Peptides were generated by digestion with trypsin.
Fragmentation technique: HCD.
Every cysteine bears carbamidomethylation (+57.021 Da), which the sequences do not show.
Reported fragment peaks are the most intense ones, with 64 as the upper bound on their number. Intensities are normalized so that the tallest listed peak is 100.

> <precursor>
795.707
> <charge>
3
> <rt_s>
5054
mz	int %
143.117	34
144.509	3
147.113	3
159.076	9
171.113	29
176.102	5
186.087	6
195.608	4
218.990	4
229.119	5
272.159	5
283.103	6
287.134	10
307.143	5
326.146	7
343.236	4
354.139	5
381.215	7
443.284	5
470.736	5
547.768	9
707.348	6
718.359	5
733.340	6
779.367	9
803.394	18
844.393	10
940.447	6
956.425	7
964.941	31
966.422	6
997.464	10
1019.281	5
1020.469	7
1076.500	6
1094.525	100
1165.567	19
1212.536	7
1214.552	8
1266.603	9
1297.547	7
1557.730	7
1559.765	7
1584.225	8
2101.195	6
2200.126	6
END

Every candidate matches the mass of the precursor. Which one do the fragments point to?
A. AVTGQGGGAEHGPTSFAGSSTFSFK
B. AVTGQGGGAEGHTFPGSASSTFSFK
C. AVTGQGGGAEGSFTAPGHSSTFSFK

AVTGQGGGAEGSFTAPGHSSTFSFK, option C. For the b and y ions, the match counts are 10 for A, 8 for B and 16 for C.

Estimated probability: 99%
Fragment matches: {"143.117": "a2", "147.113": "y1", "159.076": "TG internal", "171.113": "b2", "186.087": "GQ internal", "272.159": "b3", "287.134": "TGQ internal", "381.215": "y3", "470.736": "y8^2+", "547.768": "y10^2+", "707.348": "y13^2+", "779.367": "y15^2+", "803.394": "y7", "940.447": "y8", "956.425": "y20-NH3^2+", "964.941": "y20^2+", "997.464": "y9", "1020.469": "y21-NH3^2+", "1076.500": "y10-H2O", "1094.525": "y10", "1165.567": "y11", "1266.603": "y12", "1557.730": "y15"}